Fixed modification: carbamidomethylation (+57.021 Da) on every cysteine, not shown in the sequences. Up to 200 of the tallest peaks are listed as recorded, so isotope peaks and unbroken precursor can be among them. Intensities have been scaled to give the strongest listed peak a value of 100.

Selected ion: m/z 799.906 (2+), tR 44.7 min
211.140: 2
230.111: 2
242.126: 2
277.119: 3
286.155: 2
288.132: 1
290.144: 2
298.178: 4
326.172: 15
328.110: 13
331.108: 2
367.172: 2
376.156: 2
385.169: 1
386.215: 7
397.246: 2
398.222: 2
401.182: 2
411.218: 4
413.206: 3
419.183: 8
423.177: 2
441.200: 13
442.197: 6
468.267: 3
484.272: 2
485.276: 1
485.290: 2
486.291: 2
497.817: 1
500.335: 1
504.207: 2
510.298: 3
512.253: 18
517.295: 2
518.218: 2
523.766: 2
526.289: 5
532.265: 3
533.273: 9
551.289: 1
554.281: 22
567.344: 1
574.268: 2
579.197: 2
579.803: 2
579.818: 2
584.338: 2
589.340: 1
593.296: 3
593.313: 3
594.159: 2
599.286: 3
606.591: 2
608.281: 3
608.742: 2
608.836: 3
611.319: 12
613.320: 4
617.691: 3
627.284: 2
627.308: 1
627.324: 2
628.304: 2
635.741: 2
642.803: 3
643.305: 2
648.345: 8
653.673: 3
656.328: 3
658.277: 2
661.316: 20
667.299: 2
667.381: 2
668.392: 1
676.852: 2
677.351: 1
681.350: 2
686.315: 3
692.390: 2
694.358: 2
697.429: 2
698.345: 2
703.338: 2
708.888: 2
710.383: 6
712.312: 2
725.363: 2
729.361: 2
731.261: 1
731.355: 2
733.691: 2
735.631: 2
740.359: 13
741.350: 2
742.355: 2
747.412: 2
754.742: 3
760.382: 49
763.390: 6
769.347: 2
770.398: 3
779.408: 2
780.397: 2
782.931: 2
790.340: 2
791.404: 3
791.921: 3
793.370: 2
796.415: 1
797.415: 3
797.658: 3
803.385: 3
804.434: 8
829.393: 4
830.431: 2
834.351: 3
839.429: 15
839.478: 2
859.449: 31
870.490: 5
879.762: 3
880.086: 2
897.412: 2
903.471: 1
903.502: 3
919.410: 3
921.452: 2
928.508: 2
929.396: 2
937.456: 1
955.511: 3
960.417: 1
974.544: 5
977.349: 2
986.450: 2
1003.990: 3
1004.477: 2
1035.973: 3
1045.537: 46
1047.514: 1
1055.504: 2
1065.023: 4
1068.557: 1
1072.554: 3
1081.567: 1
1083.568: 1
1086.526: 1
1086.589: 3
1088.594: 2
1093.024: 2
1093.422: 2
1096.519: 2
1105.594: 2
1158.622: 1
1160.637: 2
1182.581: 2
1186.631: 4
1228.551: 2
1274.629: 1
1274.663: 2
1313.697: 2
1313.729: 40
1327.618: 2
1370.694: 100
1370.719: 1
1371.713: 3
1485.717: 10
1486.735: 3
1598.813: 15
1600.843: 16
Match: IDPDIWVVEIEDR (very strong, 99%)
Mods: none | Chemical formula: C72H111N17O24 | Calculated monoisotopic mass: 1597.7988 Da | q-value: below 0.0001 | Source protein: DUF1491 domain-containing protein (CCNA_01118, A0A0H3C766) | Precursor neutral mass: 1597.797 Da
Fragment assignments:
int WV	286.16
y2	290.14
a3	298.18
b3	326.17
y3-18	401.18
y3	419.18
b4	441.20
int PDIW	512.25
a5	526.29
y4	532.27
b5	554.28
y9^2	579.82
int PDIWV	611.32
y5	661.32
y11-18^2	676.85
y11-18^2 isotope	677.35
int PDIWVV	710.38
b6	740.36
y6	760.38
b7	839.43
y7	859.45
y8	1045.54
y9	1158.62
y11	1370.69
y12	1485.72
parent	1598.81

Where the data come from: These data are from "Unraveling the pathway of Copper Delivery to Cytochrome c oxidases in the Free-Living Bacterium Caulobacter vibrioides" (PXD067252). The sample was sourced from Caulobacter vibrioides NA1000. The protein sample was treated with trypsin for digestion. Instrument used: timsTOF Pro.